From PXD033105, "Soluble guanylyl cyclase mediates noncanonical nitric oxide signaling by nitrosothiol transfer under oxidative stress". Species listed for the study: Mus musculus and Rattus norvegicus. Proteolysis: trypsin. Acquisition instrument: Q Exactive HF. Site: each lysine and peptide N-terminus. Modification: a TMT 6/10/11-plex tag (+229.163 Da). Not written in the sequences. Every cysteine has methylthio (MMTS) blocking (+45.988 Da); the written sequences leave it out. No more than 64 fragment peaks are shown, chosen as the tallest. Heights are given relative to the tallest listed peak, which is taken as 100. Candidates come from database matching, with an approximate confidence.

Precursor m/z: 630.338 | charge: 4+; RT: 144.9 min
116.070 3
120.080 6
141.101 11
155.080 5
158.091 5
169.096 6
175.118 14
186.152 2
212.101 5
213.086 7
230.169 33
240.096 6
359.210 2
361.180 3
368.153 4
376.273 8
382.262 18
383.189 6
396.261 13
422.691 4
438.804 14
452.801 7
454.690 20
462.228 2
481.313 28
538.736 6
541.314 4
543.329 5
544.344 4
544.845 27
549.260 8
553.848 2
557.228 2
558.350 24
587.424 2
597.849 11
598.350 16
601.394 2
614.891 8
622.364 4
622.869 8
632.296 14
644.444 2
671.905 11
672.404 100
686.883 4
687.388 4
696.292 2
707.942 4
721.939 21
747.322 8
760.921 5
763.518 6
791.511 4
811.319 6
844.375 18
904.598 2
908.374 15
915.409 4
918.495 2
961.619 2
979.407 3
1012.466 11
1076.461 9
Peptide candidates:
* KGFIGPGIDVPAPDM(ox)STGER	firm, 99%
PTMs: oxidation on M15
Monoisotopic mass: 2517.3303 Da
Share of listed intensity explained: 72%
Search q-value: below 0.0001
Order not fixed by the main ion series: P6-G7, G18-E19
Labelled peaks: b9 2+ 672.404 | cleaved tag 230.169 | b5 2+ 481.313 | b7 2+ 558.350 | b10 2+ 721.939 | y8 2+ 454.690 | y8-CH4SO 844.375 | y8 908.374 | y1 175.118 | y6-CH4SO 632.296 | b3 2+ 396.261 | y10-CH4SO 1012.466 | int(PA-CO) 141.101 | y10 1076.461 | y7-CH4SO 747.322 | y5 549.260 | b8 2+ 614.891 | int(PD) 213.086 | b4 2+ 452.801 | y10 2+ 538.736 | int(PGID) 383.189 | a3 763.518 | y7 811.319 | immonium F 120.080 | int(PA) 169.096 | int(GP) 155.080 | y1-NH3 158.091 | int(GPG) 212.101 | y9-CH4SO 915.409 | b3 791.511 | y8-CH4SO 2+ 422.691 | y3 361.180 | y9 979.407 | b2 644.444 | b1 587.424 | b4 904.598 | y4 462.228 | y6 696.292 | b5 961.619